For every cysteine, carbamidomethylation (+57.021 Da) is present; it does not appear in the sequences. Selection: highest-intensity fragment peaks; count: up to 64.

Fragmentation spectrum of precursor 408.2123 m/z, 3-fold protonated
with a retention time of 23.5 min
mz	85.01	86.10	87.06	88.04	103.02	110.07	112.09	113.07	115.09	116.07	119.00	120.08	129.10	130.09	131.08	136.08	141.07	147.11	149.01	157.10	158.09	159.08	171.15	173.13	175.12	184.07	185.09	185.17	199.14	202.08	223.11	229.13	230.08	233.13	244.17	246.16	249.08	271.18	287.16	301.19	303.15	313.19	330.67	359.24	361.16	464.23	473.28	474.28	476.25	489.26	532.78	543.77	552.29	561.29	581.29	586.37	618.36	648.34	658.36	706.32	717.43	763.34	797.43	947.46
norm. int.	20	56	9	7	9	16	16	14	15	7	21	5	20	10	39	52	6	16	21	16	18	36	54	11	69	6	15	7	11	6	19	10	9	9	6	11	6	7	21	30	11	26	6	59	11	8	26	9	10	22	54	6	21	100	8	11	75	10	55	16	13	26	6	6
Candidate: TGSYRPSDLAR
Estimated confidence: firm
Alternatives: none found
Modified residues: none | Elemental formula: C51H83N17O18 | Share of listed intensity explained: 43% | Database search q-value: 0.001 | Protein: Glutamate synthase (NADPH) large chain (KsCSTR_11170, Q1PYI0) | Position in protein: 307-317 | Precursor neutral mass: 1221.615 Da | Residues the ladder does not order: T1-G2, Y4-R5, P6-D8
Fragment matches:
y(1) 175.12
y(2) 246.16
y(3) 359.24
y(6) 658.36
y(8)^2 489.26
y(9)^2 532.78
b(2) 159.08
y(1)-NH3 158.09
y(2)-NH3 229.13
y(7)-NH3 797.43
y(10)-H2O^2 552.29
b(2)-H2O 141.07
a(2) 131.08
internal-PS-CO 157.10
internal-PS 185.09
internal-GSYR 464.23
imm(L/I) 86.10
imm(D) 88.04
imm(R-NH3) 112.09
imm(Y) 136.08

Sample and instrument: The study covers Candidatus Kuenenia stuttgartensis and Candidatus Brocadia sapporoensis. Sample conditions: material: enrichment culture biomass. Protease: trypsin. Instrument used: Q Exactive. Fragmentation used: HCD.